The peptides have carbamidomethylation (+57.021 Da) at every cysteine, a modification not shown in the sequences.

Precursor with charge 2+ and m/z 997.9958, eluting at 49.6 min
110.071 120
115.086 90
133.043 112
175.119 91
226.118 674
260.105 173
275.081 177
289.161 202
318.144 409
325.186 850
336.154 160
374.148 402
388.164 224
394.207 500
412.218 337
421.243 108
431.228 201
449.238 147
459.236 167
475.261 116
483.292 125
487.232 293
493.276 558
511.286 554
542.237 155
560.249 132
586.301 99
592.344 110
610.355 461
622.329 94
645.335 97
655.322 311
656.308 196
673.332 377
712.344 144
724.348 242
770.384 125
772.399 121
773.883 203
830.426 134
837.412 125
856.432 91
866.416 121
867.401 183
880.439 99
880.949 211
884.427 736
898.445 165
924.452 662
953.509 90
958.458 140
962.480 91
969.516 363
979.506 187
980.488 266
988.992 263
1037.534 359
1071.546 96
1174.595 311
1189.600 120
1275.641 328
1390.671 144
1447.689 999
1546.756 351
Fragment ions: 175.119 = y1 +R, 289.161 = y3 +GG, 475.261 = y5 +SV, 622.329 = y6 +F, 837.412 = y8 +NT, 924.452 = y9 +S, 1037.534 = y10 +L, 1174.595 = y11 +H, 1275.641 = y12 +T, 1390.671 = y13 +D, 1447.689 = y14 +G, 724.348 = y14++, 1546.756 = y15 +V, 773.883 = y15++, 830.426 = y16++ +L, 880.949 = y17++ +T, 336.154 = b3 +FST, 449.238 = b4 +L, 958.458 = b9, 1071.546 = b10 +L, 318.144 = b3-H2O, 431.228 = b4-H2O, 421.243 = a4, 988.992 = parent-H2O++, 110.071 = imm(H)
Sequence: FSTLVGDTHLSNTFSVGGR (prob. 99%)
Mods: none | Formula: C87H135N25O29 | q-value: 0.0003 | Measured neutral mass: 1993.977 Da | Stretches of unproven order: F1-S2, N12-T13, S15-V16

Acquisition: Sample conditions: organism: Brassica napus; material: rapeseed protein isolate; extract: alkaline extraction, acid precipitation, soluble at pH 7.2, ultrafiltration 3 kDa. Digested with trypsin. Spectra were recorded on Orbitrap Exploris 480 using HCD fragmentation.